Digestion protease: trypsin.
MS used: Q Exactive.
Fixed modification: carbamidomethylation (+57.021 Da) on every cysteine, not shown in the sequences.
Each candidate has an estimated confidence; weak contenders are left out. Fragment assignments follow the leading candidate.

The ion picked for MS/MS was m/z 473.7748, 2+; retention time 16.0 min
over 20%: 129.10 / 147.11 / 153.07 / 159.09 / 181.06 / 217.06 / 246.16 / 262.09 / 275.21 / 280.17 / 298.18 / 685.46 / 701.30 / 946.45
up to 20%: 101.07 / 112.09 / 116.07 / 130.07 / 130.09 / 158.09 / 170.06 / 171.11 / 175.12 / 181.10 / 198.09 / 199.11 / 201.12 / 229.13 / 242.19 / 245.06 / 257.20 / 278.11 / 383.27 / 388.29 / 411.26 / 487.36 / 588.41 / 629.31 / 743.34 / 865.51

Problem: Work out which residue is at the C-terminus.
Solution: Residue: lysine (K).

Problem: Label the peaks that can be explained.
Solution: [(147.11, "y1 +K"), (275.21, "y2 +K"), (388.29, "y3 +I"), (487.36, "y4 +V"), (588.41, "y5 +T"), (685.46, "y6 +P"), (262.09, "b2 +M[Oxidation]N"), (129.10, "y1-18"), (130.09, "y1-17"), (257.20, "y2-18"), (198.09, "b2-64"), (245.06, "b2-17"), (280.17, "int. PTV-18"), (298.18, "int. PTV"), (411.26, "int. PTVI")]

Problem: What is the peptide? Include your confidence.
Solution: M[Oxidation]NPTVIKK
Est. probability: 99%